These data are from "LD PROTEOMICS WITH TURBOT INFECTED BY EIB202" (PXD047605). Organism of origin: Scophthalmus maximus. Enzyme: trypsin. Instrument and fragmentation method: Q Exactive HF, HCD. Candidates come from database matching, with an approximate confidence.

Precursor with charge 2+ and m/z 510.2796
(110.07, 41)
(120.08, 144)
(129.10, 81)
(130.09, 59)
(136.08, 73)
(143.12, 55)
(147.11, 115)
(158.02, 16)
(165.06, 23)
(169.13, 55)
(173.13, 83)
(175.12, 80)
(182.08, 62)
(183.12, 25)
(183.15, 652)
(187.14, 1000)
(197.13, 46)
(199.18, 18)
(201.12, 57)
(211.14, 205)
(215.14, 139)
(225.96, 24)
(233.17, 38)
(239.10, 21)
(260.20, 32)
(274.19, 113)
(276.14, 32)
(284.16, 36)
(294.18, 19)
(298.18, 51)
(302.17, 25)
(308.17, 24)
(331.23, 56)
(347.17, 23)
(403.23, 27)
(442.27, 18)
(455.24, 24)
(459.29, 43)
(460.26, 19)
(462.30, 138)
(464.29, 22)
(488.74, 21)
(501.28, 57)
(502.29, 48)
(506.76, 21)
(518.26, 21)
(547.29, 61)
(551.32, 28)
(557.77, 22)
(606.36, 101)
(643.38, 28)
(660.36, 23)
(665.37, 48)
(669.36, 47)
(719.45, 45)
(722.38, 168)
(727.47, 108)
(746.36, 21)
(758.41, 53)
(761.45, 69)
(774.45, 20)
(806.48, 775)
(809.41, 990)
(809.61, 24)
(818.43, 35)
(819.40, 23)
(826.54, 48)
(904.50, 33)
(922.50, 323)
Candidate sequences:
1. PLSGYVEVR (99%)
Mods: none
Elemental formula: C46H74N12O14
Theoretical neutral mass: 1018.5447 Da
Protein: NADH dehydrogenase [ubiquinone] iron-sulfur protein 3, mitochondrial (SMAX5B_005351, A0A2U9BBE7)
Residues: 199-207
Neutral mass: 1018.545 Da
Stretches of unproven order: none
Fragment matches: {"y1": 175.12, "y2": 274.19, "y3": 403.23, "y4": 502.29, "y5": 665.37, "y6": 722.38, "y7": 809.41, "y8": 922.50, "b2": 211.14, "b3": 298.18, "b5": 518.26, "y8-H2O": 904.50, "a2": 183.15, "prec-H2O²⁺": 501.28, "int LS-CO": 173.13, "int LS": 201.12, "immonium Y": 136.08}